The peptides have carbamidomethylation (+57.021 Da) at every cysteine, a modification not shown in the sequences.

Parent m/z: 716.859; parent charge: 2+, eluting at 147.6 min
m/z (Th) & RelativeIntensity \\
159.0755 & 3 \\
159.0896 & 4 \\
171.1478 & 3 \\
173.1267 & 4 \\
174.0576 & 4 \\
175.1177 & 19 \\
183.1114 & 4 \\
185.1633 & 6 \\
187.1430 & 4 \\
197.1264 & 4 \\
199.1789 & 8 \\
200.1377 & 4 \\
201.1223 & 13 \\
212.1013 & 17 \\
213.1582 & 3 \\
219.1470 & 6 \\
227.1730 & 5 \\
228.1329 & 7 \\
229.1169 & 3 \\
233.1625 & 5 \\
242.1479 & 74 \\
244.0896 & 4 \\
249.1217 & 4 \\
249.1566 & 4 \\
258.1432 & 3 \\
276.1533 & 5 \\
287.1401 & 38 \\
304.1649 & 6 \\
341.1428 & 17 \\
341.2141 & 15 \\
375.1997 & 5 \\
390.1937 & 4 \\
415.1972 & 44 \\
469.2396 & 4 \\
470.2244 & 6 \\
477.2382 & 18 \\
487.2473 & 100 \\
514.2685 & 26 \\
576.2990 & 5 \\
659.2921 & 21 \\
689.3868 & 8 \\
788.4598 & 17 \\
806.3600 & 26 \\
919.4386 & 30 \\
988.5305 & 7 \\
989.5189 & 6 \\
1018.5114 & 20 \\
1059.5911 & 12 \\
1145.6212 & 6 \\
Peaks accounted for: b1+ = 174.0576; internal VL-CO = 185.1633; internal QV-CO = 200.1377; internal PN = 212.1013; internal VL = 213.1582; internal QV = 228.1329; internal LQ = 242.1479; internal NE = 244.0896; y2-H2O+ = 258.1432; y2+ = 276.1533; b2+ = 287.1401; internal PNE = 341.1428; internal LQV = 341.2141; y3+ = 390.1937; b3+ = 415.1972; y4-H2O+ = 469.2396; y4-NH3+ = 470.2244; y4+ = 487.2473; b4+ = 514.2685; y6+ = 659.2921; y7+ = 806.3600; y8+ = 919.4386; y9+ = 1018.5114
Assignment: (ac)-MLQVLFGDPNEK, very strong, 99%
Elemental formula: C64H101N15O20S
Calculated monoisotopic mass: 1431.7068 Da
Matched intensity: 72%
Backbone bonds with an ion: 9 of 11
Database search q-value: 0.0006
Residues whose order the peaks leave open: G7-D8, E11-K12

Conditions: Enzymatic digestion was performed using trypsin. Instrument of acquisition: Q Exactive.